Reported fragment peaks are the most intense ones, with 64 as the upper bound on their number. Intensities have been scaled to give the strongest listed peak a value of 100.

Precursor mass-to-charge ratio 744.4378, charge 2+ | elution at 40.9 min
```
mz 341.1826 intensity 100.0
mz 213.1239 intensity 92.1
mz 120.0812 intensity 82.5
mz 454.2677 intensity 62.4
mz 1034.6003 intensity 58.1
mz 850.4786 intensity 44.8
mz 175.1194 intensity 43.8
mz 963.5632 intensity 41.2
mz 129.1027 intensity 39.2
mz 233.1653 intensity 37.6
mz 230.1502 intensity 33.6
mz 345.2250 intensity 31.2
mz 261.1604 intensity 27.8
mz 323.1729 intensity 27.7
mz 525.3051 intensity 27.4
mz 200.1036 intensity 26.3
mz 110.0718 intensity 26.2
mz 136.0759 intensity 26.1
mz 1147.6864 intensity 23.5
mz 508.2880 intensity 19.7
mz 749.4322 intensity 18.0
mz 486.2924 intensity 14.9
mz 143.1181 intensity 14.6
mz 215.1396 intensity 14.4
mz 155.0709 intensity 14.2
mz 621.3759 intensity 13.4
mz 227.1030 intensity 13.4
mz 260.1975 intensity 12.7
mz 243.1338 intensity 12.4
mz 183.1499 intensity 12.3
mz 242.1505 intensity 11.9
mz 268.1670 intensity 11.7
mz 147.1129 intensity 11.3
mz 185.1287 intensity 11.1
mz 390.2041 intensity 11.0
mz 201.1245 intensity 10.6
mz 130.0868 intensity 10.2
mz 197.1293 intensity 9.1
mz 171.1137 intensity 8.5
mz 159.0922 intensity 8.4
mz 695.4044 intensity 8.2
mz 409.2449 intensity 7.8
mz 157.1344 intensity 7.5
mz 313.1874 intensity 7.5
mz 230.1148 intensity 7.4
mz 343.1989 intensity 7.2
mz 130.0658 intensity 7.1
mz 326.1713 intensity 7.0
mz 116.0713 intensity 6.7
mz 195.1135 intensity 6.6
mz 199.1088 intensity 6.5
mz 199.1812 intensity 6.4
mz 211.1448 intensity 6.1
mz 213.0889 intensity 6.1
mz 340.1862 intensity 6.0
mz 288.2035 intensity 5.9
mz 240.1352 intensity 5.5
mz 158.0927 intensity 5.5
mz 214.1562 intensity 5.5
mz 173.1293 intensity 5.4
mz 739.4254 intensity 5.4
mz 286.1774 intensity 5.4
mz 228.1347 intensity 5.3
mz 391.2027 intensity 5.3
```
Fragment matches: b3+ = 341.1826, b2+ = 213.1239, b4+ = 454.2677, y9+ = 1034.6003, y7+ = 850.4786, y1+ = 175.1194, y8+ = 963.5632, y3+ = 345.2250, b3-H2O+ = 323.1729, b5+ = 525.3051, internal AQ = 200.1036, imm Y = 136.0759, y10+ = 1147.6864, y4+ = 508.2880, y6+ = 749.4322, internal GI-CO = 143.1181, internal LT = 215.1396, y5+ = 621.3759, internal QL = 242.1505, internal ALT-H2O = 268.1670, a2+ = 185.1287, internal LT-H2O = 197.1293, internal GI = 171.1137, a3+ = 313.1874, internal TQ = 230.1148, internal LTQ = 343.1989, b2-H2O+ = 195.1135, y2+ = 288.2035, y1-NH3+ = 158.0927, internal QL-CO = 214.1562, internal ALT = 286.1774
Peptide matches:
1. (+27.99)-LAQLALTQLYGIR, probability 85%
Modified residues: formylation on the N-terminus
Calculated monoisotopic mass: 1486.8508 Da
Mass error: +6.9 ppm
Matched intensity: 62%
Bonds covered: 11 of 12
Source protein: 4-hydroxythreonine-4-phosphate dehydrogenase (pdxA, A0A0K2G7I5)
Position in protein: 203-215
Taxon: Nitrospira moscoviensis
Neutral mass: 1486.861 Da
Residues the ladder does not order: L1-A2

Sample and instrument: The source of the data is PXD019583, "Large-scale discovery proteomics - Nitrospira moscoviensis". Origin (species): Nitrospira moscoviensis. enzyme=trypsin. Measurements were performed with Q Exactive as the instrument.